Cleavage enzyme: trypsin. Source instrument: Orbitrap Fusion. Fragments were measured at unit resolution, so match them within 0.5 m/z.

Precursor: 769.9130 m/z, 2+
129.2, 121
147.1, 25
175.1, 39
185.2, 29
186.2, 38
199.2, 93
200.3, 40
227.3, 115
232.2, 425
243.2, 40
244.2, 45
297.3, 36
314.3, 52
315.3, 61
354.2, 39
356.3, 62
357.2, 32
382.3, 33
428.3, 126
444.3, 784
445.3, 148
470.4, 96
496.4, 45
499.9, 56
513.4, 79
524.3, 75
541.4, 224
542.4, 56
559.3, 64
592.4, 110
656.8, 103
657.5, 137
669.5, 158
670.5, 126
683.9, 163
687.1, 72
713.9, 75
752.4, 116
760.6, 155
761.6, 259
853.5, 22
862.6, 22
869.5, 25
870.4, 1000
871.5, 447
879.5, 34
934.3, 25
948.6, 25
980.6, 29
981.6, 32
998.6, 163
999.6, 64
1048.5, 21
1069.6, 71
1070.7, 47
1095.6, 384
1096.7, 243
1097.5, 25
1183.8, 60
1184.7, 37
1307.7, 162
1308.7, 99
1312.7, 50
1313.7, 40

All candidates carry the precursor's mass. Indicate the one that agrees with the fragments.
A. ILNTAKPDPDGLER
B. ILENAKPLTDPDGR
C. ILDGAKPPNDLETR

B, namely ILENAKPLTDPDGR.

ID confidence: very high, 99%
Explained peaks:
y1	175.1
a2	199.2
b2	227.3
y2	232.2
b3	356.3
y4	444.3
y4 13C	445.3
b4	470.4
y9^2	499.9
a5	513.4
b5-17	524.3
b5	541.4
b5 13C	542.4
y5	559.3
y11^2	592.4
y12^2	656.8
b6	669.5
y8-17	853.5
b8-17	862.6
y8	870.4
y8 13C	871.5
b8	879.5
y9-17	981.6
y9	998.6
y9 13C	999.6
y10	1069.6
y10 13C	1070.7
b10	1095.6
b10 13C	1096.7
y11	1183.8
y11 13C	1184.7
b12	1307.7
b12 13C	1308.7
y12	1312.7
y12 13C	1313.7